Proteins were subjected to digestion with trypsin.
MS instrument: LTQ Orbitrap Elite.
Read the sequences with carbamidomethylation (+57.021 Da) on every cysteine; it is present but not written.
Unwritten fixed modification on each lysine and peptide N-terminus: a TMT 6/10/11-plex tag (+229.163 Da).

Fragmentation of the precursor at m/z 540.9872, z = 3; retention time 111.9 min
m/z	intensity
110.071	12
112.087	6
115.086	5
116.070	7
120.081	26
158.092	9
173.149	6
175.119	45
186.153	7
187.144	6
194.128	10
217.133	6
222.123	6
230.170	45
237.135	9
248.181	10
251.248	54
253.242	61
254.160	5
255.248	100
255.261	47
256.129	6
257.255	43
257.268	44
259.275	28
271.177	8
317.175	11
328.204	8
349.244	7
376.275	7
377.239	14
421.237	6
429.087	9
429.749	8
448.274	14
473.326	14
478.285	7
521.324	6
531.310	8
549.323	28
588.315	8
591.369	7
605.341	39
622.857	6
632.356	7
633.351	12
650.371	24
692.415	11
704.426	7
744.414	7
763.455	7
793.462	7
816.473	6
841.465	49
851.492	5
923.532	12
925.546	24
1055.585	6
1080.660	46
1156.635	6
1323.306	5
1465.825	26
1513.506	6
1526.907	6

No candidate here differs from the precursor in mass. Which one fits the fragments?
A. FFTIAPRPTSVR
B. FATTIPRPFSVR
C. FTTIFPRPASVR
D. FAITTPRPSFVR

The answer is B.

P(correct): 0.99
Interpreted peaks:
* 841.47 = y7-NH3
* 230.17 = intact tag
* 175.12 = y1
* 605.34 = y5
* 549.32 = b3
* 120.08 = imm(F)
* 650.37 = b4
* 377.24 = b1
* 448.27 = b2
* 158.09 = y1-NH3
* 429.75 = y7²⁺
* 531.31 = b3-H2O
* 588.32 = y5-NH3
* 763.46 = b5
* 632.36 = b4-H2O
* 349.24 = a1
* 744.41 = y6-NH3
* 421.24 = y7-NH3²⁺
* 1156.64 = y10-NH3
* 622.86 = y11²⁺
* 521.32 = a3
* 112.09 = imm(R-NH3)
Another precursor seems to contribute: FTLTTLR (2+), giving b2 478.29, b3 591.37, b4 692.42, y6 704.43, b5 793.46